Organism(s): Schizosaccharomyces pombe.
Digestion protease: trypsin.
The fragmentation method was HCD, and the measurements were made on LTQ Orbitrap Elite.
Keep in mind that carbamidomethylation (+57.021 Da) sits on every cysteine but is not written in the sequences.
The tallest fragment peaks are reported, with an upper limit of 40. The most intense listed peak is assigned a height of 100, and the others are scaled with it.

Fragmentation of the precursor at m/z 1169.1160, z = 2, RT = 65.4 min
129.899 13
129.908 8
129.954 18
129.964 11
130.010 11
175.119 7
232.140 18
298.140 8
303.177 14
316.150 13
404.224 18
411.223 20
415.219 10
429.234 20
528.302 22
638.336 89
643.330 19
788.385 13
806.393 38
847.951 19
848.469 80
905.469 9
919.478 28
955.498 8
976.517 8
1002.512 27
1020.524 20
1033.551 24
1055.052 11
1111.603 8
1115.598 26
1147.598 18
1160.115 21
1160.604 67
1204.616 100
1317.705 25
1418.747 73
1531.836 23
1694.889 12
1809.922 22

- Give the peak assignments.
  175.119 -> y1 +R, 232.140 -> y2 +G, 303.177 -> y3 +A, 404.224 -> y4 +T, 638.336 -> y6 +PH, 848.469 -> y8 +PL, 1033.551 -> y10 +GQ, 1147.598 -> y11 +N, 1204.616 -> y12 +G, 1317.705 -> y13 +I, 1418.747 -> y14 +T, 1531.836 -> y15 +I, 1694.889 -> y16 +Y, 847.951 -> y16^2, 1809.922 -> y17 +D, 905.469 -> y17^2, 1055.052 -> y20^2 +SLV, 1111.603 -> y21^2 +I, 316.150 -> b3 +DIS, 429.234 -> b4 +L, 528.302 -> b5 +V, 643.330 -> b6 +D, 806.393 -> b7 +Y, 919.478 -> b8 +I, 1020.524 -> b9 +T, 298.140 -> b3-H2O, 411.223 -> b4-H2O, 788.385 -> b7-H2O, 1002.512 -> b9-H2O, 1115.598 -> b10-H2O, 1160.115 -> prec-H2O^2, 1160.604 -> prec-NH3^2, 415.219 -> int(SLVD)

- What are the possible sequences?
  DISLVDYITIGNGQPLPHTAGR - very high

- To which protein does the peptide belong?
  Small ribosomal subunit protein uS7A (rps5, O14277), residues 33 to 54 (other genes whose proteins hold it: 1).

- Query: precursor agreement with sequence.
  Against the calculated m/z of 1169.1135, the error is +2.1 ppm.

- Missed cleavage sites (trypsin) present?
  No site was missed.

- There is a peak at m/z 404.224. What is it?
  The ion at m/z 404.224 is y4, corresponding to the last 4 residues (TAGR), charge 1+.